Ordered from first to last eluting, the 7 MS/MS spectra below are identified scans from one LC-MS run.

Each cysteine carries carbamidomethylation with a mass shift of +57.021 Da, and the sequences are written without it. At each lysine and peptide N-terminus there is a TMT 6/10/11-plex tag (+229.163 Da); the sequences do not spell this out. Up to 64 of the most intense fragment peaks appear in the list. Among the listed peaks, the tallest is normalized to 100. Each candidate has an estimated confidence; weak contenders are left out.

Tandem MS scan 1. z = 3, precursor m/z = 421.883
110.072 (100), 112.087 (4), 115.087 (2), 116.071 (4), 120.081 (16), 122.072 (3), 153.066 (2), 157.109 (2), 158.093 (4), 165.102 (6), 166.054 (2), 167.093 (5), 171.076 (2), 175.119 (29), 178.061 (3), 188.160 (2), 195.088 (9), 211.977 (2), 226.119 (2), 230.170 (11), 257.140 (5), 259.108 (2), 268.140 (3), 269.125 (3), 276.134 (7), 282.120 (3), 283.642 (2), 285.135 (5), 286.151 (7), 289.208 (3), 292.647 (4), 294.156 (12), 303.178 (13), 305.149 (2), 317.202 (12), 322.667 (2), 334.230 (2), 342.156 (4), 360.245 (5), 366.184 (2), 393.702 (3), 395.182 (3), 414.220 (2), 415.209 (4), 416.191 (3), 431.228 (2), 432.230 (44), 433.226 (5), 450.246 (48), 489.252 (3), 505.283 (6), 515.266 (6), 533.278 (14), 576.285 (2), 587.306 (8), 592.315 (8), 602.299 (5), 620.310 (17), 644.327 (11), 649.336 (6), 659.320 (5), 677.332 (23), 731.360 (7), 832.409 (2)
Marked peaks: 175.119 y1 +R; 303.178 y2 +Q; 450.246 y3 +F; 587.306 y4 +H; 294.156 y4 2+; 644.327 y5 +G; 322.667 y5 2+; 731.360 y6 +S; 366.184 y6 2+; 832.409 y7 +T; 317.202 b1 +S; 432.230 b2 +D; 533.278 b3 +T; 620.310 b4 +S; 677.332 b5 +G; 157.109 y1-H2O; 158.093 y1-NH3; 286.151 y2-NH3; 414.220 b2-H2O; 515.266 b3-H2O; 602.299 b4-H2O; 659.320 b5-H2O; 289.208 a1; 505.283 a3; 592.315 a4; 649.336 a5; 167.093 int. GH-CO; 195.088 int. GH; 257.140 int. HF-CO; 276.134 int. FQ; 282.120 int. SGH; 285.135 int. HF; 342.156 int. GHF; 110.072 immonium H; 112.087 immonium R-NH3; 120.081 immonium F; 230.170 tag ion
Sequences that fit:
1) SDTSGHFQR, high
Modifications: only the fixed ones | Taxon: Mus musculus | Residues the ladder does not order: none

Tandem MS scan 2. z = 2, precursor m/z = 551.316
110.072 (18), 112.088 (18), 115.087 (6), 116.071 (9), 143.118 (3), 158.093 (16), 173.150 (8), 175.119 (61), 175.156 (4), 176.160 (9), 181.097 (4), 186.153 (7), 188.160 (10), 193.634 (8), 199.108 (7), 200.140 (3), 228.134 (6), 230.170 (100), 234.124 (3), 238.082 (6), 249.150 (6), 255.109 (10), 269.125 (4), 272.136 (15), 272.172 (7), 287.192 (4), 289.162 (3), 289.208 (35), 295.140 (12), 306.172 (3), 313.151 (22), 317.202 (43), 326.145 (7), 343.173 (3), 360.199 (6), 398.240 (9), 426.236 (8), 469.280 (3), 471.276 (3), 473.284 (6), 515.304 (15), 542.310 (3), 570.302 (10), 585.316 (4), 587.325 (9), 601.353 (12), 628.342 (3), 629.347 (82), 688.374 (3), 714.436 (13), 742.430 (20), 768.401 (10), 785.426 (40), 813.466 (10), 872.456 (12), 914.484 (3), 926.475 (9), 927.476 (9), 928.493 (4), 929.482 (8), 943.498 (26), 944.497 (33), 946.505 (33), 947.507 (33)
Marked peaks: 175.119 y1 +R; 289.162 y2 +N; 360.199 y3 +A; 473.284 y4 +L; 587.325 y5 +N; 688.374 y6 +T; 785.426 y7 +P; 317.202 b1 +S; 515.304 b3 +PT; 629.347 b4 +N; 742.430 b5 +L; 813.466 b6 +A; 158.093 y1-NH3; 272.136 y2-NH3; 343.173 y3-NH3; 570.302 y5-NH3; 768.401 y7-NH3; 289.208 a1; 601.353 a4; 714.436 a5; 542.310 precursor-H2O 2+; 181.097 int. PT-H2O; 199.108 int. PT; 200.140 int. NL-CO; 228.134 int. NL; 295.140 int. PTN-H2O; 313.151 int. PTN; 426.236 int. PTNL; 112.088 immonium R-NH3; 230.170 tag ion
Sequences that fit:
1) SPTNLANR, high
Modifications: only the fixed ones | Taxon: Mus musculus | Residues the ladder does not order: none

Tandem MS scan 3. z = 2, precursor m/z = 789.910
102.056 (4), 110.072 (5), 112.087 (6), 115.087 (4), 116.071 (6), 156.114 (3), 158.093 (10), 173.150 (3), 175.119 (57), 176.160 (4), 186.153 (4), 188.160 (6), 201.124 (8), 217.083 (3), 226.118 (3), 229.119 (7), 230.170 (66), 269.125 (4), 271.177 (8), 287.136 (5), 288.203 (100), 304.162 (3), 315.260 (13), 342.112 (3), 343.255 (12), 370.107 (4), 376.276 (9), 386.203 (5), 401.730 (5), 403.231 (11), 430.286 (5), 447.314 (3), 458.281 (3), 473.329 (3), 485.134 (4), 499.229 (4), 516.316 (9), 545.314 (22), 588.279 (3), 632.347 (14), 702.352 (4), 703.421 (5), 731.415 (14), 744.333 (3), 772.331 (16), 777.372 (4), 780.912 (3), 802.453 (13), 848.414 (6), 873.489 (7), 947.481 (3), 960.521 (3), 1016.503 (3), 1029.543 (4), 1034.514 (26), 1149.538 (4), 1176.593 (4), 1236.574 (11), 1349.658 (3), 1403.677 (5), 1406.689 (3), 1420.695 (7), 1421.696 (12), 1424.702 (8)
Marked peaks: 175.119 y1 +R; 304.162 y2 +E; 403.231 y3 +V; 777.372 y7; 848.414 y8 +A; 947.481 y9 +V; 1034.514 y10 +S; 1149.538 y11 +D; 1236.574 y12 +S; 343.255 b1 +L; 430.286 b2 +S; 545.314 b3 +D; 632.347 b4 +S; 731.415 b5 +V; 802.453 b6 +A; 873.489 b7 +A; 960.521 b8 +S; 1176.593 b10 +SE; 158.093 y1-NH3; 287.136 y2-NH3; 386.203 y3-NH3; 1016.503 y10-H2O; 1029.543 b9-H2O; 315.260 a1; 703.421 a5; 780.912 precursor-H2O 2+; 201.124 int. EV-CO; 217.083 int. SE; 229.119 int. EV; 102.056 immonium E; 112.087 immonium R-NH3; 230.170 tag ion
Sequences that fit:
1) LSDSVAASSEVER, fairly high
Modifications: only the fixed ones | Taxon: Mus musculus | Residues the ladder does not order: S9-E10

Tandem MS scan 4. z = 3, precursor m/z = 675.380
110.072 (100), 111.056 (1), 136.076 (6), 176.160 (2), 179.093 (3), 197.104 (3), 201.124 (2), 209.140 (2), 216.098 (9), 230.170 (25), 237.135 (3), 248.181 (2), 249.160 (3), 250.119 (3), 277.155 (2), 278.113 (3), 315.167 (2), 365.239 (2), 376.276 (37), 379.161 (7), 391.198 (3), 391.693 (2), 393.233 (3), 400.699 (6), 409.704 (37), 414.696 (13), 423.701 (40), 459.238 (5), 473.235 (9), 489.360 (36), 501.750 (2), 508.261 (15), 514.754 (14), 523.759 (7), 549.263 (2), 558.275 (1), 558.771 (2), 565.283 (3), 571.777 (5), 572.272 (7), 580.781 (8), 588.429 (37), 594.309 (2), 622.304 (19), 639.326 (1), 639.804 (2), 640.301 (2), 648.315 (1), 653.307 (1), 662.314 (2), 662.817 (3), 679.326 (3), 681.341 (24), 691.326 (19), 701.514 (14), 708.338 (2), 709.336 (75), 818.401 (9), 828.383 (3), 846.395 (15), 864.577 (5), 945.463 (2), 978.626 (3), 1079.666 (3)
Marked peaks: 376.276 y1 +K; 489.360 y2 +L; 588.429 y3 +V; 701.514 y4 +I; 864.577 y5 +Y; 978.626 y6 +N; 1079.666 y7 +T; 393.233 b1 +Y; 508.261 b2 +D; 565.283 b3 +G; 622.304 b4 +G; 709.336 b5 +S; 846.395 b6 +H; 423.701 b6 2+; 945.463 b7 +V; 473.235 b7 2+; 523.759 b8 2+ +T; 580.781 b9 2+ +N; 662.314 b10 2+ +Y; 691.326 b5-H2O; 828.383 b6-H2O; 414.696 b6-H2O 2+; 514.754 b8-H2O 2+; 571.777 b9-H2O 2+; 572.272 b9-NH3 2+; 653.307 b10-H2O 2+; 365.239 a1; 594.309 a4; 681.341 a5; 818.401 a6; 201.124 int. VT; 209.140 int. HV-CO; 216.098 int. TN; 237.135 int. HV; 249.160 int. YI-CO; 250.119 int. NY-CO; 277.155 int. YI; 278.113 int. NY; 315.167 int. VTN; 379.161 int. TNY; 391.198 int. NYI; 110.072 immonium H; 136.076 immonium Y; 230.170 tag ion; 662.817 b10 2+ iso1
Sequences that fit:
1) YDGGSHVTNYIVLK, high
Modifications: only the fixed ones | Taxon: Mus musculus | Residues the ladder does not order: none

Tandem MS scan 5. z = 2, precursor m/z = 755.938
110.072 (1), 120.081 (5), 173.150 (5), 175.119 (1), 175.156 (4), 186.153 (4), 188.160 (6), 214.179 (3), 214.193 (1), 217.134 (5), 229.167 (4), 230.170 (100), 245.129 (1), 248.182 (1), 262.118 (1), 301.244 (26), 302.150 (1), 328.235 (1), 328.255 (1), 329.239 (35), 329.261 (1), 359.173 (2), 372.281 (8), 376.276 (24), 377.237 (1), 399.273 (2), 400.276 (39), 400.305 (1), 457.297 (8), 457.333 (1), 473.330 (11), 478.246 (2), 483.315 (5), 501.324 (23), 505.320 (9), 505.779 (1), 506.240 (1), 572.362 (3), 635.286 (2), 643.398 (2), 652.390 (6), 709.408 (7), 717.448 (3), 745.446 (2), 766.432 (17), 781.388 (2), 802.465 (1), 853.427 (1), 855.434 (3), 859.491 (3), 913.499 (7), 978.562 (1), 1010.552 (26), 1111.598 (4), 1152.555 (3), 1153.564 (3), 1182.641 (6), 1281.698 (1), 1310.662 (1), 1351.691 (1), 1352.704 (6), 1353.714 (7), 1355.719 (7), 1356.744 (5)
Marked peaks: 376.276 y1 +K; 505.320 y2 +E; 652.390 y3 +F; 709.408 y4 +G; 766.432 y5 +G; 913.499 y6 +F; 1010.552 y7 +P; 505.779 y7 2+; 1111.598 y8 +T; 1182.641 y9 +A; 329.239 b1 +V; 400.276 b2 +A; 501.324 b3 +T; 745.446 b5 +PF; 802.465 b6 +G; 859.491 b7 +G; 483.315 b3-H2O; 301.244 a1; 372.281 a2; 473.330 a3; 717.448 a5; 217.134 int. PF-CO; 245.129 int. PF; 262.118 int. FGG; 302.150 int. PFG; 359.173 int. PFGG; 506.240 int. PFGGF; 635.286 int. PFGGFE; 120.081 immonium F; 230.170 tag ion
Sequences that fit:
1) VATPFGGFEK, high
Modifications: only the fixed ones | Taxon: Mus musculus | Residues the ladder does not order: none

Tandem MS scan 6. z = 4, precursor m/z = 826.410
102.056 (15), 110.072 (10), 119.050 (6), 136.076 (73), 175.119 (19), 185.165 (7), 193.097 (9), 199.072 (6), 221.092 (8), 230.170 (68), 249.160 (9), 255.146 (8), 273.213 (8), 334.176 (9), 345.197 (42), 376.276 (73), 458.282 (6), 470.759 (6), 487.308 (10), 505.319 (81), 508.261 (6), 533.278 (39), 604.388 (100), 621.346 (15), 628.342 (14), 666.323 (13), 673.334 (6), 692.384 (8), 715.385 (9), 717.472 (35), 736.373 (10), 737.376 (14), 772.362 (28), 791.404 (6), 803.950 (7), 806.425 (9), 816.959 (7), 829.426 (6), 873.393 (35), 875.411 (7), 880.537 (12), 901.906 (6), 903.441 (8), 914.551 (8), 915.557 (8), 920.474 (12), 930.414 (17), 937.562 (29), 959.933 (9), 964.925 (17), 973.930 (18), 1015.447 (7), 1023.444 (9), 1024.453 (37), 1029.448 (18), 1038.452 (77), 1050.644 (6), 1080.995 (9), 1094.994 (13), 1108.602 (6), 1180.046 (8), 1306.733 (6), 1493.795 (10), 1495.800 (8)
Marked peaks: 376.276 y1 +K; 505.319 y2 +E; 604.388 y3 +V; 717.472 y4 +I; 880.537 y5 +Y; 937.562 y6 +G; 1050.644 y7 +I; 345.197 b1 +D; 487.308 y2-H2O; 715.385 b5-CH4SO; 875.411 b6-CH4SO; 334.176 int. IGY; 102.056 immonium E; 136.076 immonium Y; 230.170 tag ion
Sequences that fit:
1) DSM(+15.99)TVCWNRPDSDGGSEIIGYIVEK, fairly high
Modifications: oxidation on M3 | Taxon: Mus musculus | Residues the ladder does not order: S2-I18

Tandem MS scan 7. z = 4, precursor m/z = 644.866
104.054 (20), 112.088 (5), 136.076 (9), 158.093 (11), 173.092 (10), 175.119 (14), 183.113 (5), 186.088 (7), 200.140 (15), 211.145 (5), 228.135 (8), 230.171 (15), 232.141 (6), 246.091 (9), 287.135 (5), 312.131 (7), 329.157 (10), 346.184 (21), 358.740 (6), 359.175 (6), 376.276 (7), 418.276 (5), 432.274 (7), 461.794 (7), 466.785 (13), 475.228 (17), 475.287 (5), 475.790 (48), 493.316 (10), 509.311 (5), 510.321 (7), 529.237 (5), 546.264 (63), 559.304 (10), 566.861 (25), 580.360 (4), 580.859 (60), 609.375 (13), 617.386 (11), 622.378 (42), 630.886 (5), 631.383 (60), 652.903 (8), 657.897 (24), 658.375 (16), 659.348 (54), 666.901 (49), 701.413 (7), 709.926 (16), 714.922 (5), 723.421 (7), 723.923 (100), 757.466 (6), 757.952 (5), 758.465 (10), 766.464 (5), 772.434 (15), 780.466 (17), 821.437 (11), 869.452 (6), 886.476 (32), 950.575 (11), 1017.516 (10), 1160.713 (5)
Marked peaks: 175.119 y1 +R; 232.141 y2 +G; 346.184 y3 +N; 475.228 y4 +E; 546.264 y5 +A; 659.348 y6 +L; 772.434 y7 +L; 886.476 y8 +N; 1017.516 y9 +M; 358.740 b2 2+ +EK; 432.274 b3 2+ +F; 950.575 b4 +S; 475.790 b4 2+; 1160.713 b6 +PL; 580.859 b6 2+; 631.383 b7 2+ +T; 666.901 b8 2+ +A; 723.923 b9 2+ +N; 780.466 b10 2+ +L; 158.093 y1-NH3; 329.157 y3-NH3; 529.237 y5-NH3; 869.452 y8-NH3; 466.785 b4-H2O 2+; 622.378 b7-H2O 2+; 657.897 b8-H2O 2+; 714.922 b9-H2O 2+; 173.092 int. TA; 186.088 int. AN; 200.140 int. NL-CO; 211.145 int. PL; 228.135 int. NL; 246.091 int. MN; 287.135 int. TAN; 359.175 int. NLM; 104.054 immonium M; 112.088 immonium R-NH3; 230.171 tag ion
Sequences that fit:
1) EKFSPLTANLMNLLAENGR, high
Modifications: only the fixed ones | Taxon: Mus musculus | Residues the ladder does not order: E1-K2, P5-L6

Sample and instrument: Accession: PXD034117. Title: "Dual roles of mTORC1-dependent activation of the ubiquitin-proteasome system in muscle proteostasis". The biological material was derived from Mus musculus. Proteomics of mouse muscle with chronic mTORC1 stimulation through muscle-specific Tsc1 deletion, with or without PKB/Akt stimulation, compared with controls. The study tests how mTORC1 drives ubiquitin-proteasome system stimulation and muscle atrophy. Sample conditions: material: skeletal muscle. Peptides were produced with trypsin as the protease. The experiment used Q Exactive HF as its mass spectrometer.